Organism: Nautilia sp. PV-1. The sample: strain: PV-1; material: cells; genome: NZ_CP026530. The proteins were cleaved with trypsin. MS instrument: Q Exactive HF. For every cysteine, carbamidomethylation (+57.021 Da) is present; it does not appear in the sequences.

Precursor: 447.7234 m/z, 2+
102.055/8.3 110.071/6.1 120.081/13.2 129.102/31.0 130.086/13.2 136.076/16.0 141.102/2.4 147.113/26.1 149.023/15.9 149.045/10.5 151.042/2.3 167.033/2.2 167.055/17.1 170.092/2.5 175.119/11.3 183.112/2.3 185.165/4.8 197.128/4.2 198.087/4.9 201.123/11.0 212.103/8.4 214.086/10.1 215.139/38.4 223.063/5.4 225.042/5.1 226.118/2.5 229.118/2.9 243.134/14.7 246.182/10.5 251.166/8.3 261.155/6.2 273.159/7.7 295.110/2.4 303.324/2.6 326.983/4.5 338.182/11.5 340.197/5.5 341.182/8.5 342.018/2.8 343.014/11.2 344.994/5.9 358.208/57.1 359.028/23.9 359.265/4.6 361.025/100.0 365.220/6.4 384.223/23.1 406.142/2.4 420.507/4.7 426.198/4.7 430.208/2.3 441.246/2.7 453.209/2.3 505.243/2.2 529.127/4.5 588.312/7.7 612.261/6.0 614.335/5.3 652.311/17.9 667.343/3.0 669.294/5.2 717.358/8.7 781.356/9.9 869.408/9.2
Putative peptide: LEFM[Oxidation]PNK (prob. 0.99)
Chemical formula: C40H63N9O12S; Theoretical neutral mass: 893.4317 Da; Precursor mass error: +0.6 ppm; Intensity explained: 39%; Backbone bonds with an ion: 6 of 6; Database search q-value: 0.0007; Protein: Large ribosomal subunit protein uL22 (rplV, B9L6M8); Position in protein: 35-41; Measured neutral mass: 893.432 Da; Residues whose order the peaks leave open: none
Matched peaks: 147.11 (y1) | 261.16 (y2) | 358.21 (y3) | 505.24 (y4) | 652.31 (y5) | 781.36 (y6) | 243.13 (b2) | 129.10 (y1-H2O) | 130.09 (y1-NH3) | 340.20 (y3-H2O) | 341.18 (y3-NH3) | 441.25 (y4-CH4SO) | 588.31 (y5-CH4SO) | 717.36 (y6-CH4SO) | 215.14 (a2) | 102.06 (E immonium) | 120.08 (F immonium)